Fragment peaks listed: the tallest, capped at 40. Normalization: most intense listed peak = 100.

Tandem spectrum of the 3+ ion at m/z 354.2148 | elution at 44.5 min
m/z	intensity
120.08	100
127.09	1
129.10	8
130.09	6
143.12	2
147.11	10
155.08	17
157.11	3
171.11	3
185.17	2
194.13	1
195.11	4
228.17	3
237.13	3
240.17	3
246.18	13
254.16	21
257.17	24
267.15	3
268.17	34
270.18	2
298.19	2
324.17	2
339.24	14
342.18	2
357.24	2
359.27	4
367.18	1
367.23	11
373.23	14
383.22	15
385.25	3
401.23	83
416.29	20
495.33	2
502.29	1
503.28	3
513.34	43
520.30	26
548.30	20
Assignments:
Imm-F: 120.08
int PG-CO: 127.09
y1-H2O+: 129.10
y1-NH3+: 130.09
int GL-CO: 143.12
y1+: 147.11
int PG: 155.08
int GL: 171.11
y2-H2O+: 228.17
b2-NH3+: 237.13
y2+: 246.18
b2+: 254.16
y5++: 257.17
int PGL: 268.17
int GLV: 270.18
y3+: 359.27
int PGLV: 367.23
a3+: 373.23
b3-H2O+: 383.22
b3+: 401.23
y4+: 416.29
y5+: 513.34
a4+: 520.30
b4+: 548.30
Putative peptide: RPFFPGLVK (confidence 0.99)
Molecular formula: C53H81N13O10
Calculated monoisotopic mass: 1059.6229 Da
Error: -0.3 ppm
Matched intensity: 91%
Order taken from the database: R1-P2

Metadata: The sample was prepared from Homo sapiens. The technique used to fragment the peptides was HCD.